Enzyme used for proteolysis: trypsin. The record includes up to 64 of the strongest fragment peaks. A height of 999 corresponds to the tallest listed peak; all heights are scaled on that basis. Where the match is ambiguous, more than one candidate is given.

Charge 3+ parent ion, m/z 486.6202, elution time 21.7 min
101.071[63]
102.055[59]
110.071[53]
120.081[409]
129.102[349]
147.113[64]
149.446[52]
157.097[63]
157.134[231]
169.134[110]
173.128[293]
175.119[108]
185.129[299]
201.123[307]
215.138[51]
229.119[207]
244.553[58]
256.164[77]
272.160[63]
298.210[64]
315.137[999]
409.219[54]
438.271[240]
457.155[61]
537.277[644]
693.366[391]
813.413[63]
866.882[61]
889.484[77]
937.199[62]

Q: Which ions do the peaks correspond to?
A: 175.119 (y1), 409.219 (y3), 537.277 (y5), 693.366 (y7), 889.484 (y9), 185.129 (b2), 298.210 (b3), 157.134 (a2), 129.102 (int(VG-CO)), 157.097 (int(VG)), 173.128 (int(LS-CO)), 201.123 (int(LS)), 256.164 (int(ALA)), 272.160 (int(ALS)), 120.081 (immonium F)

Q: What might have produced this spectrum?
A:
#1 IALALSPVGVGAFSR [confident, 99%]

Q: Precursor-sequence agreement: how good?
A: Calculation gives m/z 486.6207, hence an error of -1.0 ppm.

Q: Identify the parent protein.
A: Oligoendopeptidase F, plasmid (pepF1, A0AAD1DBB7, Helicobacter pylori), residues 144 to 158; it is shared, with other genes numbering 35.